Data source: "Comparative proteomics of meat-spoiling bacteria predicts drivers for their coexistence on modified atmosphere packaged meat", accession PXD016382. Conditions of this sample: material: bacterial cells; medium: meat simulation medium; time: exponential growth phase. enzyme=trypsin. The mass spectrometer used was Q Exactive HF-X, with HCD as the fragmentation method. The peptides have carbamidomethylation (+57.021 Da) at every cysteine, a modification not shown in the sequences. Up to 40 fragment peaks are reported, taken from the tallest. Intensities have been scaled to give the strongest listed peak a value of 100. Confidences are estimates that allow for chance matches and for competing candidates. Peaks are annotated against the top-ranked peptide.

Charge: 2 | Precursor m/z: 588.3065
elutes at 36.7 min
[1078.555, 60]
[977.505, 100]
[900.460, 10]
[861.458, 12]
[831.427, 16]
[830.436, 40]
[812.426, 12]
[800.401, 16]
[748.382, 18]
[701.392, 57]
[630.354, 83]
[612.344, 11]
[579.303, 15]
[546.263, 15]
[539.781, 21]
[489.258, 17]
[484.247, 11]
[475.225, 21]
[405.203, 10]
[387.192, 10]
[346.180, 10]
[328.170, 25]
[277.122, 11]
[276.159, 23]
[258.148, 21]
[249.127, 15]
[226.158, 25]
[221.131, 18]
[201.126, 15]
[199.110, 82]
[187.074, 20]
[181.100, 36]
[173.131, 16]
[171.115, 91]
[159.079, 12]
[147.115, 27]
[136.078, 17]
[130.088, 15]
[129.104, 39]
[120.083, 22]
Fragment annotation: 147.115 y1 +K | 276.159 y2 +E | 405.203 y3 +E | 630.354 y5 +PK | 701.392 y6 +A | 830.436 y7 +E | 977.505 y8 +F | 489.258 y8++ | 1078.555 y9 +T | 539.781 y9++ | 199.110 b2 +PT | 346.180 b3 +F | 475.225 b4 +E | 546.263 b5 +A | 900.460 b8 +PKE | 129.104 y1-H2O | 130.088 y1-NH3 | 258.148 y2-H2O | 387.192 y3-H2O | 612.344 y5-H2O | 812.426 y7-H2O | 181.100 b2-H2O | 328.170 b3-H2O | 171.115 a2 | 579.303 p-H2O++ | 221.131 int. TF-CO | 226.158 int. PK | 249.127 int. TF | 277.122 int. FE | 484.247 int. PKEE | 120.083 F immonium
Peptide: PTFEAPKEEK
Probability: 0.99
Modifications: none; Molecular formula: C53H82N12O18; Theoretical neutral mass: 1174.5870 Da; Precursor mass error: +9.7 ppm; Cleavages seen: 8 of 9; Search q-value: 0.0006; From protein: Tyrosine--tRNA ligase (tyrS, A0AAW9JQI6); Residues whose order the peaks leave open: P6-K7